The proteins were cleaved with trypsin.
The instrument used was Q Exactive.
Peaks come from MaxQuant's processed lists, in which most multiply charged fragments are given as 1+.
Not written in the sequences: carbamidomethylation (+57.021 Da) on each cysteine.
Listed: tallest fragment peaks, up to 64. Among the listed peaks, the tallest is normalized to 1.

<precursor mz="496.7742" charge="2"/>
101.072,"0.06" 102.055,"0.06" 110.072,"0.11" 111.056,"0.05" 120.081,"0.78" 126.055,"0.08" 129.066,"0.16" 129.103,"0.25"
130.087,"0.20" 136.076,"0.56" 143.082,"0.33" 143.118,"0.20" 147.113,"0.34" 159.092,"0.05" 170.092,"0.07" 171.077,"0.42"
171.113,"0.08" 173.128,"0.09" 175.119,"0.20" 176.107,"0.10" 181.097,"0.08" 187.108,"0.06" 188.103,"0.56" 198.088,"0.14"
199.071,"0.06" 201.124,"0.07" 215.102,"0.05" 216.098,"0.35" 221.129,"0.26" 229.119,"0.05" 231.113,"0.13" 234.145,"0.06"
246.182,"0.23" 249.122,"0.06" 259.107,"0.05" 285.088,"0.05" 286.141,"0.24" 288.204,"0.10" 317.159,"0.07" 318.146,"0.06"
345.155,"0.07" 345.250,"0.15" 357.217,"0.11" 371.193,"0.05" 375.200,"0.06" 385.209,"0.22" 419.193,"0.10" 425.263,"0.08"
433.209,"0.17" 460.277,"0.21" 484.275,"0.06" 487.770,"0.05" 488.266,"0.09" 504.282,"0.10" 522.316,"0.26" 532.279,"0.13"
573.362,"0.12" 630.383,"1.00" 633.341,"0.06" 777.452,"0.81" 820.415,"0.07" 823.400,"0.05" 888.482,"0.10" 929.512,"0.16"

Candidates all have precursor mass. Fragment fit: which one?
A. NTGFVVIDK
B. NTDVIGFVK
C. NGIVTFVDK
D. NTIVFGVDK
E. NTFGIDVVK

The answer is NTFGIDVVK, option E. Counting the matched b and y ions gives 4 for A, 4 for B, 1 for C, 3 for D and 8 for E.

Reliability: confident, 99%
Peak identities: immonium F 120.081; y1-H2O 129.103; y1-NH3 130.087; internal GI-CO 143.118; y1 147.113; internal GI 171.113; internal DV-CO 187.108; a2 188.103; b2-H2O 198.088; b2-NH3 199.071; internal ID-CO 201.124; internal DV 215.102; b2 216.098; internal TF-CO 221.129; internal ID 229.119; internal TF-H2O 231.113; y2 246.182; internal TF 249.122; internal GID 286.141; b3-H2O 345.155; y3 345.250; internal GIDV 385.209; internal FGID 433.209; y4 460.277; precursor-H2O^2 487.770; precursor-NH3^2 488.266; y5 573.362; y6 630.383; y7 777.452